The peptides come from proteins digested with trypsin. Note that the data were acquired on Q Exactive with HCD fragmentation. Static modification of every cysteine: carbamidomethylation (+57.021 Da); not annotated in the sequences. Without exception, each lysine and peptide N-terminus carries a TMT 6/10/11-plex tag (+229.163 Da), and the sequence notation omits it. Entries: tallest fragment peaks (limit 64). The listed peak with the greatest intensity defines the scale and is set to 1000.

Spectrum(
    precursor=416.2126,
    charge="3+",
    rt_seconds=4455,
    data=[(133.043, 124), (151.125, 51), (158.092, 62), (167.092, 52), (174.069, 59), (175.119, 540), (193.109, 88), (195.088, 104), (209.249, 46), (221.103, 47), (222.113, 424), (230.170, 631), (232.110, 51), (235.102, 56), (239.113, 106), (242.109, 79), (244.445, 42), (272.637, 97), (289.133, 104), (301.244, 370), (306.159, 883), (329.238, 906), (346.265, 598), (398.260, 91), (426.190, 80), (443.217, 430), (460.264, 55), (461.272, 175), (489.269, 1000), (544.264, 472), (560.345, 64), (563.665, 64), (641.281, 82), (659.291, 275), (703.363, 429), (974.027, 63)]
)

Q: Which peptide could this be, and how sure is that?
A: VCVDTHMR (confidence 0.99)

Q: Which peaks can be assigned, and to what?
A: imm(C(cam)) = 133.043, y1-NH3 = 158.092, y1 = 175.119, int(TH-H2O) = 221.103, y3 2+ = 222.113, whole tag = 230.170, int(TH) = 239.113, y4 2+ = 272.637, y2-NH3 = 289.133, a1 = 301.244, y2 = 306.159, b1 = 329.238, y3-NH3 = 426.190, y3 = 443.217, a2 = 461.272, b2 = 489.269, y4 = 544.264, a3 = 560.345, y5-H2O = 641.281, y5 = 659.291, b4 = 703.363

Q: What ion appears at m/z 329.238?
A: It is b1 at m/z 329.238: the first residue (V), charge 1+.

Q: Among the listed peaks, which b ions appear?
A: b1, b2 and b4.